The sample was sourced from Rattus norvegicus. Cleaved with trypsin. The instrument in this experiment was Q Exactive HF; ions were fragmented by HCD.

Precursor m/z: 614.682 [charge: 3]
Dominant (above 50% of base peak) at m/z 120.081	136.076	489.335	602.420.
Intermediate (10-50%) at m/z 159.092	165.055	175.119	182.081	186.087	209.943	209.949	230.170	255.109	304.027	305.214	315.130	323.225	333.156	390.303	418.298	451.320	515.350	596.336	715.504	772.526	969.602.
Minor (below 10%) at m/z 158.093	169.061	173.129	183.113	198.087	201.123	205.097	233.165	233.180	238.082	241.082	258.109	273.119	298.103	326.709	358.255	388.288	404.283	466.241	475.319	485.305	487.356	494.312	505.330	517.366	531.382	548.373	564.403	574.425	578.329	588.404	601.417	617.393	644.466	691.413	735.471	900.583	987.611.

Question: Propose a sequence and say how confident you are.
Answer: [TMTpro]-LALIGQSLFGQEVY
ID confidence: 0.99
Lower-ranked matches: nothing close

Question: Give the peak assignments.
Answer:
- Imm-F, 120.081
- Imm-Y, 136.076
- int. GQ-28, 158.093
- int. SL-28, 173.129
- y1, 182.081
- int. SL-18, 183.113
- int. GQ, 186.087
- int. SL, 201.123
- int. FG, 205.097
- int. GQS-18, 255.109
- int. QE, 258.109
- int. GQS, 273.119
- cleaved tag, 305.214
- int. GQE, 315.130
- int. FGQ, 333.156
- a1, 390.303
- b1, 418.298
- b2, 489.335
- a3, 574.425
- b3, 602.420
- b4, 715.504
- b5, 772.526
- b6, 900.583
- b7-18, 969.602
- b7, 987.611

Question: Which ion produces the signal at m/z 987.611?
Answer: m/z 987.611 is labelled b7, which refers to the first 7 residues (LALIGQS), charge 1+.

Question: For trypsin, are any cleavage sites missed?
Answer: No.